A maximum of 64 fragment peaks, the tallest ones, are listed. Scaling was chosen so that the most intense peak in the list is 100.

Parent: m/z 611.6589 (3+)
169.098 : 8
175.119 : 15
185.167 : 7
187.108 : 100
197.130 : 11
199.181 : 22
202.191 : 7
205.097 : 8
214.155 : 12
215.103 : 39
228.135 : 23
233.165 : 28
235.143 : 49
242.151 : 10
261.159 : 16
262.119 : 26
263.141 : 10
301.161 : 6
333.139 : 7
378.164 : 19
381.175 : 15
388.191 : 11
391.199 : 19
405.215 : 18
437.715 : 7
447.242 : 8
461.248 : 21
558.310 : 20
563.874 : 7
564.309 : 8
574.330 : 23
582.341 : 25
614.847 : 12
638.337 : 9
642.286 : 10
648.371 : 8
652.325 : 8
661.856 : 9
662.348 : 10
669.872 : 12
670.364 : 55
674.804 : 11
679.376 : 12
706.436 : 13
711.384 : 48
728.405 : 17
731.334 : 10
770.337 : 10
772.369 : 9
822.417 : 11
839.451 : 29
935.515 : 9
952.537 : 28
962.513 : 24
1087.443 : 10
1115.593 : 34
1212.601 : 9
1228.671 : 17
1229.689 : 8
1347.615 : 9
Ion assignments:
ion	m/z
y4	461.248
y5	574.330
y6	711.384
y7	839.451
y8	952.537
y9	1115.593
y9²⁺	558.310
y10	1228.671
y10²⁺	614.847
y12²⁺	728.405
b2	215.103
b3	378.164
y7-NH3	822.417
y8-NH3	935.515
y11-H2O²⁺	669.872
y11-NH3²⁺	670.364
a2	187.108
int QL-CO	214.155
int VQ	228.135
int VY-CO	235.143
int QL	242.151
int VY	263.141
int YVQ	391.199
int QLY	405.215
Proposed peptide: DVYVQLYLQHLTARN
Confidence: near certain, 99%
Modified residues: none | Molecular formula: C83H129N23O24 | Monoisotopic mass: 1831.9581 Da | Intensity explained: 60% | Protein match: Lamina-associated polypeptide 2, isoforms alpha/zeta (Tmpo, Q61033) | Position in protein: 35-49 | Organism: Mus musculus

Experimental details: Organism of origin: Mus musculus. The sample was digested using trypsin. MS instrument: Orbitrap Exploris 480 | fragmentation: HCD.